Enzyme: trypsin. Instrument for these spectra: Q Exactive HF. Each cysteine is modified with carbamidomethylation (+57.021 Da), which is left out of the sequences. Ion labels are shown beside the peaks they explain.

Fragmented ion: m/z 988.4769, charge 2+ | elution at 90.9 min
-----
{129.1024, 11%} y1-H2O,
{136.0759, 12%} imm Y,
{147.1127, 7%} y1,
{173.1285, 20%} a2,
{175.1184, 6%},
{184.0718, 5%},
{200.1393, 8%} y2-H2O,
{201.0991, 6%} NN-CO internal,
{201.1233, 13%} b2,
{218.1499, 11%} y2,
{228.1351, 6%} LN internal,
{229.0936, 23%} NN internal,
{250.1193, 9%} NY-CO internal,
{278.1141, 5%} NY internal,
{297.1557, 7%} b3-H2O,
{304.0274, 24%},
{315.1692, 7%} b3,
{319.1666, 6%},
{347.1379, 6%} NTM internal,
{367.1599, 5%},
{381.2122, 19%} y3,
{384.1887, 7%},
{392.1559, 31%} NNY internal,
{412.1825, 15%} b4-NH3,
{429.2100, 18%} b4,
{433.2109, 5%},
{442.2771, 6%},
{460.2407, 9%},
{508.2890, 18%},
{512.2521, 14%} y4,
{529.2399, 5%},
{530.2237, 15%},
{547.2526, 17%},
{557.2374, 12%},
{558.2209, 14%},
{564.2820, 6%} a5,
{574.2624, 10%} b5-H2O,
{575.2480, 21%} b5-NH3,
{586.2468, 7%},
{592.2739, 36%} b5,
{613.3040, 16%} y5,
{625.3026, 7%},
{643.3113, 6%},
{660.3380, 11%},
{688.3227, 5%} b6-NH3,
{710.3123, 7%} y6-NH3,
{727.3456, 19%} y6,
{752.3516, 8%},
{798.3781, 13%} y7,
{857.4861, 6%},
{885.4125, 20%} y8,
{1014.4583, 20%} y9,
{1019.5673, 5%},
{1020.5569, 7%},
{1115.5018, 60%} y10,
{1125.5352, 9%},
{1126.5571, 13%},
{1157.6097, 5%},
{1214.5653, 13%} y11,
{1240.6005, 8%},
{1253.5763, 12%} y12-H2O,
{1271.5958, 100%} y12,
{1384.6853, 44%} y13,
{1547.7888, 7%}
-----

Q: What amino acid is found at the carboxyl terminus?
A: Residue: lysine (K).

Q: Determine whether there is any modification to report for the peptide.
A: Modifications to report: none.

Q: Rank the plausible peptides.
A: SLNNYIGVTESANTMYAK (near certain)

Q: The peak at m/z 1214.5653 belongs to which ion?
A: The peak at m/z 1214.5653 is assigned to y11, which represents the last 11 residues (VTESANTMYAK), charge 1+.

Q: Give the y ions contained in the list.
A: y1, y2, y3, y4, y5, y6, y7, y8, y9, y10, y11, y12 and y13.

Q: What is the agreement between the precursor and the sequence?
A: The mass error is +1.8 ppm, as the calculated m/z is 988.4751.